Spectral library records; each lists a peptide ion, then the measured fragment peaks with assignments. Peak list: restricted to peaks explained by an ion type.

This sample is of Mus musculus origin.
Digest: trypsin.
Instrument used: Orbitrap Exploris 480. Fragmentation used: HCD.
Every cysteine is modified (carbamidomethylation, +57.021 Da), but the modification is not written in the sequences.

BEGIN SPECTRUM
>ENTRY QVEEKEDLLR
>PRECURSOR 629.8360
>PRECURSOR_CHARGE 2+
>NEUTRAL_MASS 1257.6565
#m/e	Int.	Annotation
175.119	39	y1
200.139	57	a2
210.123	19	b2-H2O
211.107	22	b2-NH3
228.134	36	b2
240.134	14	EK-H2O internal
258.142	5	EK internal
259.091	6	EE internal
288.203	8	y2
339.166	11	b3-H2O
340.149	10	b3-NH3
357.175	5	b3
387.231	10	y6++
401.287	39	y3
442.745	13	y7-H2O++
451.751	5	y7++
468.205	7	b4-H2O
507.267	22	y8-H2O++
516.318	27	y4
565.806	9	y9++
620.830	79	precursor-H2O++
621.325	93	precursor-NH3++
645.357	58	y5
726.324	9	b6-NH3
773.451	49	y6
840.375	6	b7-H2O
841.358	9	b7-NH3
884.486	9	y7-H2O
902.492	43	y7
1013.528	13	y8-H2O
1014.516	8	y8-NH3
1031.535	100	y8
1130.601	9	y9
END SPECTRUM
Probability: 99%

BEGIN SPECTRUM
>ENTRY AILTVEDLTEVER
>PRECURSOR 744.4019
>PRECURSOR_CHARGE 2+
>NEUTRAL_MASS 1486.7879
#m/e	Int.	Annotation
157.134	51	a2
175.119	100	y1
185.129	46	b2
287.136	17	y2-NH3
381.249	17	b4-H2O
633.320	19	y5
746.404	27	y6
861.429	31	y7
990.474	72	y8
1089.540	39	y9
1190.589	66	y10
1303.673	23	y11
END SPECTRUM
Probability: 99%

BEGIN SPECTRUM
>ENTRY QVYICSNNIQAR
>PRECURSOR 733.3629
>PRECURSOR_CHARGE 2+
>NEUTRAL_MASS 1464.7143
#m/e	Int.	Annotation
133.043	8	immonium C(cam)
136.075	55	immonium Y
175.119	25	y1
200.139	58	a2
210.123	19	b2-H2O
228.134	34	b2
242.150	5	IQ internal
246.156	8	y2
373.186	21	b3-H2O
374.172	8	b3-NH3
374.217	8	y3
391.198	18	b3
486.271	4	b4-H2O
487.303	5	y4
601.343	8	y5
715.390	21	y6
724.362	20	precursor-H2O++
802.415	42	y7
944.440	4	y8-H2O
945.420	10	y8-NH3
962.445	100	y8
1075.529	50	y9
1221.576	4	y10-NH3
1238.593	77	y10
END SPECTRUM
Probability: 99%